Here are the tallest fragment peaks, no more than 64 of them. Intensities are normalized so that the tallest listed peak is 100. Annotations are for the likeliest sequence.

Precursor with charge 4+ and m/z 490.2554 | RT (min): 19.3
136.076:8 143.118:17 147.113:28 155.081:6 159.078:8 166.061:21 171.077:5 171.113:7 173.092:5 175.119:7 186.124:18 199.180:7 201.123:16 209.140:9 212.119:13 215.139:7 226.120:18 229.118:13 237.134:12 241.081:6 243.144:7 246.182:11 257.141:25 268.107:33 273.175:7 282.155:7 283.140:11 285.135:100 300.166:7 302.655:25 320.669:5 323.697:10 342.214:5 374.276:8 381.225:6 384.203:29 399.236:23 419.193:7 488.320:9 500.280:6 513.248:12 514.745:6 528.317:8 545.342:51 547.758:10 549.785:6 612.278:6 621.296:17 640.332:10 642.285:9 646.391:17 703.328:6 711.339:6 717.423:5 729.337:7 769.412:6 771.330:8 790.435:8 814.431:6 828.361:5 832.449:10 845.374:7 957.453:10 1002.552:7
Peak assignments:
147.113 → y1
246.182 → y2
374.276 → y3
488.320 → y4
545.342 → y5
273.175 → y5++
646.391 → y6
323.697 → y6++
717.423 → y7
832.449 → y8
1002.552 → y10
285.135 → b2
384.203 → b3
513.248 → b4
642.285 → b5
771.330 → b6
828.361 → b7
621.296 → b11++
528.317 → y5-NH3
814.431 → y8-H2O
612.278 → b11-H2O++
257.141 → a2
143.118 → int GL-CO
155.081 → int AT-H2O
159.078 → int TG
171.113 → int GL
173.092 → int AT
186.124 → int GK
201.123 → int VE-CO
209.140 → int HV-CO
229.118 → int VE
237.134 → int HV
243.144 → int NK
300.166 → int GNK
342.214 → int NKV
399.236 → int GNKV
Assignment: FHVEEEGKGLDATGNKVK (very high, 99%)
Modified residues: none
Formula: C85H136N24O29
Calculated mass: 1956.9905 Da
Share of listed intensity explained: 66%
Bonds covered: 15 of 17
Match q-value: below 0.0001
From protein: Phosphoglycerate kinase (EmuJ_001043100, A0A068YDR2)
Taxon: Echinococcus multilocularis
Precursor neutral mass: 1956.992 Da

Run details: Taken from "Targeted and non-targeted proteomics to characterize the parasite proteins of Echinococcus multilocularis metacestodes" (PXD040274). The analysed material came from Echinococcus multilocularis. Conditions of this sample: material: metacestode vesicle tissue; method: nanoLC C18, Q Exactive, data-dependent label-free. Digestion was done with trypsin. Fragmentation = HCD.